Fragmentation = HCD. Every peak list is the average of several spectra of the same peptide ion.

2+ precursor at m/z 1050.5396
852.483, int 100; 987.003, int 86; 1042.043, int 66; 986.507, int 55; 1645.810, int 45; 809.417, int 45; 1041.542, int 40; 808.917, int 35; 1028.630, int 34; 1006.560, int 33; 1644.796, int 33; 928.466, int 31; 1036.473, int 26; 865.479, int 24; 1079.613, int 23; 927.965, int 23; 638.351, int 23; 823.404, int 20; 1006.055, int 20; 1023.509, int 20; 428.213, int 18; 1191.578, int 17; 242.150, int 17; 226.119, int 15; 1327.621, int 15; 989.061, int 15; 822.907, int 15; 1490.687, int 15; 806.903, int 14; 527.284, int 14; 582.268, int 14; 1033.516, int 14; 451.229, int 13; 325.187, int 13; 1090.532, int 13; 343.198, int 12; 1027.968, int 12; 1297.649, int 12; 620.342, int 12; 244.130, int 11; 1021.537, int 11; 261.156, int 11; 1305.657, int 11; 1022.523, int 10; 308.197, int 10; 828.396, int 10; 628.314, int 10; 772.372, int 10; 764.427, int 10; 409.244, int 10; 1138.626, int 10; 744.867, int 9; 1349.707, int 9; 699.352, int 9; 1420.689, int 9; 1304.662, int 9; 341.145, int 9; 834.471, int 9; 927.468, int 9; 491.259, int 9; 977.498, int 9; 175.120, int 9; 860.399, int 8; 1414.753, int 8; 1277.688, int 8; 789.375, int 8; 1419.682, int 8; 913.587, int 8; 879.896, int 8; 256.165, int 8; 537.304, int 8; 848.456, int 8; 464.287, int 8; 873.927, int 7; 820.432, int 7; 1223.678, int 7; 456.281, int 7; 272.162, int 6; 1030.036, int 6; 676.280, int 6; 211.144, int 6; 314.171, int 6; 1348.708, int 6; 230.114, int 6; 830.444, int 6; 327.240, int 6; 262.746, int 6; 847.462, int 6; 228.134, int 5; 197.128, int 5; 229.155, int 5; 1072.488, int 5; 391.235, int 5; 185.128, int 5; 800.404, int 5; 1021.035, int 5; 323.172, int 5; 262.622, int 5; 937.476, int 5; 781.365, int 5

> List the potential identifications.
{"LAGLTPQDITYVEAHGTGTR": "98%"}

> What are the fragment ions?
* 175.120 = y1
* 491.259 = y5
* 628.314 = y6
* 699.352 = y7
* 828.396 = y8
* 927.468 = y9
* 1090.532 = y10
* 1191.578 = y11
* 1304.662 = y12
* 1419.682 = y13
* 1644.796 = y15
* 822.907 = y15++
* 185.128 = b2
* 242.150 = b3
* 456.281 = b5
* 1041.542 = parent-H2O++
* 823.404 = y15++ 13C
* 1042.043 = parent-H2O++ 13C
* 1305.657 = y12 13C
* 1420.689 = y13 13C
* 1645.810 = y15 13C